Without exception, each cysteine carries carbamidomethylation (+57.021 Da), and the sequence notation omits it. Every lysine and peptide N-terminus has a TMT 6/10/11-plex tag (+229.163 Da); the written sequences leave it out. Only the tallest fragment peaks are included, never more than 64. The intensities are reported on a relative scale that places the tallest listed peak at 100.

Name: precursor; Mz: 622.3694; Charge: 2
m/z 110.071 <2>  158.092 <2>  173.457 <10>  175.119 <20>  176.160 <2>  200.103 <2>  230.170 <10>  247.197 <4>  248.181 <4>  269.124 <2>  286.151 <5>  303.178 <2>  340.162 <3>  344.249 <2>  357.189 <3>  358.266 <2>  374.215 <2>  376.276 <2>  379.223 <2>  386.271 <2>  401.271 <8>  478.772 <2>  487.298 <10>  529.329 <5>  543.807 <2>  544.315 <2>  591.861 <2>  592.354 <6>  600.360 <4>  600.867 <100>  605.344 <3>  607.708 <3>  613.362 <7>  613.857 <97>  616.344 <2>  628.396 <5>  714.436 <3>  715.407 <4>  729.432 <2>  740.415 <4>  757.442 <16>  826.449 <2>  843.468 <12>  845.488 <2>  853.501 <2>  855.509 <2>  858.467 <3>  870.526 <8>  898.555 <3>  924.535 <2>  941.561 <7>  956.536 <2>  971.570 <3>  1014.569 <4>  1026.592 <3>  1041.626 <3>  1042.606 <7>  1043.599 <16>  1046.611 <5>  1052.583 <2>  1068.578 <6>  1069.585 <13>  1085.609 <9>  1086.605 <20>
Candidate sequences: {"RELLEAQR": 0.85, "REELAQIR": 0.10}
The evidence is split between these peptides.
Chemical formula: C50[13C]4H95N16[15N]O16
Precursor error: -0.4 ppm
Share of listed intensity explained: 36%
Bonds covered: 6 of 7
Measured neutral mass: 1242.724 Da
Assigned peaks (best match):
158.09 → y1-17
175.12 → y1
230.17 → whole tag
286.15 → y2-17
303.18 → y2
357.19 → y3-17
374.22 → y3
386.27 → b1
613.36 → precursor-18^2
613.86 → precursor-17^2
616.34 → y5
628.40 → b3
729.43 → y6
853.50 → b5-17
858.47 → y7
870.53 → b5
924.54 → b6-17
941.56 → b6

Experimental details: Biological source: Homo sapiens. The study asks why semen from a short ejaculatory abstinence gives better sperm quality and IVF outcomes. Normal men gave a semen sample after 3–7 days of abstinence and a second one after 1–3 hours, and sperm proteomes and protein lysine modifications were compared between the two abstinence periods. Sample conditions: material: sperm from semen; clinical group: normal. The proteins underwent trypsin digestion. MS2 spectra: HCD, acquired on Orbitrap Fusion.